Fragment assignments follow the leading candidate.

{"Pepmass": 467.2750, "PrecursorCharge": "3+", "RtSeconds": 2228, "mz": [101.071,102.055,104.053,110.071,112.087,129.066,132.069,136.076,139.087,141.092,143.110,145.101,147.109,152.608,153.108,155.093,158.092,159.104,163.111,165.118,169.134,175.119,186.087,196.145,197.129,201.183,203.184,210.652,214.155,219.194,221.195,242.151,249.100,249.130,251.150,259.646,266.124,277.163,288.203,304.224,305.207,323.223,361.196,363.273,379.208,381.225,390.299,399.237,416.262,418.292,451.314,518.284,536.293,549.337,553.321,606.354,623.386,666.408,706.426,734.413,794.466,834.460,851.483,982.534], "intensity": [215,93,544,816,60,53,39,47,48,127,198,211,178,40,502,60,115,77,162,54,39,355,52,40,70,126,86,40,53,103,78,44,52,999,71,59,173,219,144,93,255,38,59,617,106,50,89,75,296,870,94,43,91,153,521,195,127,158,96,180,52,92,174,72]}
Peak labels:
y1 +R 175.119
y2 +L 288.203
y3 +Q 416.262
y4 +H 553.321
y4(2+) 277.163
y5 +I 666.408
y6 +Q 794.466
y7 +G 851.483
y8 +M 982.534
b1 +[+304.2054]-L 418.292
b2 +M 549.337
b3 +G 606.354
b4 +Q 734.413
y1-17 158.092
y3-17 399.237
y4-17 536.293
y7-17 834.460
a1 390.299
a4 706.426
internal GQ 186.087
internal QI-28 214.155
internal QI 242.151
internal IH 251.150
internal HQ 266.124
internal QIH 379.208
immonium Q 101.071
immonium M 104.053
immonium H 110.071
immonium R-17 112.087
Proposed sequence: [+304.2054]-LMGQIHQLR
Match confidence: near certain
PTMs: an iTRAQ 8-plex tag on the N-terminus
Chemical formula: C54[13C]7H106N19[15N]O15S
Calculated mass: 1398.8072 Da
Intensity explained: 55%
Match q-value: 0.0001
Residues the ladder does not order: none

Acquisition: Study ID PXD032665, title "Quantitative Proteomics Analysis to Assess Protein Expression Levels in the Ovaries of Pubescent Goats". In terms of species, the sample is from Capra hircus. Conditions of this sample: strain: Anhui white goat; material: ovary; itraq mix: prepubertal and pubertal ovaries. The protein sample was treated with trypsin for digestion. Tandem mass spectra were obtained on Q Exactive HF.